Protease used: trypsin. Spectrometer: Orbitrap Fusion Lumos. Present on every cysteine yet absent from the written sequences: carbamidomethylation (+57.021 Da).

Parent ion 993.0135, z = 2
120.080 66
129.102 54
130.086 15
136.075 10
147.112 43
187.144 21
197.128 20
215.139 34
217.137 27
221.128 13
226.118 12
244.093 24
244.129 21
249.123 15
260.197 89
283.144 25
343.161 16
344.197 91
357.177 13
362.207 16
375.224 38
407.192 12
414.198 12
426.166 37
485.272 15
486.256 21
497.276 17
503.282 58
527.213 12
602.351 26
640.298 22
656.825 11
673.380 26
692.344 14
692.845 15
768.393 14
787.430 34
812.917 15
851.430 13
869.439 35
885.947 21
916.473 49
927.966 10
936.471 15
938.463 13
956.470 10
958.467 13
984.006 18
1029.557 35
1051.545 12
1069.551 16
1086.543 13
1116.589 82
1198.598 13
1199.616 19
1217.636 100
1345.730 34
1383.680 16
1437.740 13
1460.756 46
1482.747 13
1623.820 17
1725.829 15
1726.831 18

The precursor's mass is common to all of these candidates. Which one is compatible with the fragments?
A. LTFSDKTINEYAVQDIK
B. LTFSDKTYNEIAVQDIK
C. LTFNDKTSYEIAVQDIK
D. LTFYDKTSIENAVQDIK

D fits best.

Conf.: high, 99%
Explained peaks: 147.112 (y1), 260.197 (y2), 375.224 (y3), 503.282 (y4), 602.351 (y5), 787.430 (y7), 916.473 (y8), 1029.557 (y9), 1116.589 (y10), 1217.636 (y11), 1345.730 (y12), 1460.756 (y13), 1623.820 (y14), 885.947 (y15++), 936.471 (y16++), 215.139 (b2), 362.207 (b3), 640.298 (b5), 768.393 (b6), 869.439 (b7), 956.470 (b8), 1069.551 (b9), 1198.598 (b10), 656.825 (b11++), 1383.680 (b12), 692.344 (b12++), 1482.747 (b13), 1725.829 (b15), 129.102 (y1-H2O), 130.086 (y1-NH3), 485.272 (y4-H2O), 486.256 (y4-NH3), 1199.616 (y11-H2O), 927.966 (y16-NH3++), 197.128 (b2-H2O), 344.197 (b3-H2O), 851.430 (b7-H2O), 938.463 (b8-H2O), 1051.545 (b9-H2O), 187.144 (a2), 984.006 (prec-H2O++), 221.128 (internal TF-CO), 244.093 (internal EN), 244.129 (internal DK), 249.123 (internal TF), 343.161 (internal VQD), 357.177 (internal IEN), 407.192 (internal YDK), 414.198 (internal ENAV), 426.166 (internal FYD), 527.213 (internal TFYD), 120.080 (Imm-F), 136.075 (Imm-Y), 692.845 (b12++ isotope), 1726.831 (b15 isotope)